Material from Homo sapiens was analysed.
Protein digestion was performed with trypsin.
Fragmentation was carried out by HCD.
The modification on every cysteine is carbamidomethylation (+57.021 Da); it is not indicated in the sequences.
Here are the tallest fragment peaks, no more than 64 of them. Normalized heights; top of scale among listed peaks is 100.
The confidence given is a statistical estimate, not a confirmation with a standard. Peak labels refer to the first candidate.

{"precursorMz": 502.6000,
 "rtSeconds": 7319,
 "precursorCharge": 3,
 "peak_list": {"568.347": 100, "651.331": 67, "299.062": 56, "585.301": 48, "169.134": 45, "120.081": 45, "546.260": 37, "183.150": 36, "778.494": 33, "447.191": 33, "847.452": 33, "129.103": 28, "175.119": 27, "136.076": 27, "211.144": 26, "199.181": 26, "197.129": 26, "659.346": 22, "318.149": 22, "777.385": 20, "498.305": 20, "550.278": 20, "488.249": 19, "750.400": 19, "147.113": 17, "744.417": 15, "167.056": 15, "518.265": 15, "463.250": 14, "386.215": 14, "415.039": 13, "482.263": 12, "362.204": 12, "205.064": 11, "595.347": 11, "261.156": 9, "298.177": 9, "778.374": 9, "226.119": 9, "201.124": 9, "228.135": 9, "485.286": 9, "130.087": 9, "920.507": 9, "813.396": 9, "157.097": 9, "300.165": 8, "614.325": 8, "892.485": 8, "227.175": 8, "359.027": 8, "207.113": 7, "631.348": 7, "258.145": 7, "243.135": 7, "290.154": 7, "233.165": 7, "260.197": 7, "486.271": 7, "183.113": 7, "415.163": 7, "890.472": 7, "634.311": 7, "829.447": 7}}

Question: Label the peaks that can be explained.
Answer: 147.113 = y1 +K, 261.156 = y2 +N, 362.204 = y3 +T, 463.250 = y4 +T, 651.331 = y6 +TS, 750.400 = y7 +V, 847.452 = y8 +P, 205.064 = b2 +M[Oxidation]G, 318.149 = b3 +L, 447.191 = b4 +E, 546.260 = b5 +V, 659.346 = b6 +I, 129.103 = y1-H2O, 130.087 = y1-NH3, 634.311 = y6-NH3, 829.447 = y8-H2O, 482.263 = b5-CH4SO, 595.347 = b6-CH4SO, 290.154 = a3, 518.265 = a5, 631.348 = a6, 298.177 = int PVT

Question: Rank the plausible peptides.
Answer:
1) M[Oxidation]GLEVIPVTSTTNK, very high, 99%

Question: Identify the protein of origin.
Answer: Pre-mRNA 3'-end-processing factor FIP1 (FIP1L1, Q6UN15), residues 197 to 210.

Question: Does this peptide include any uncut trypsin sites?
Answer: No, none.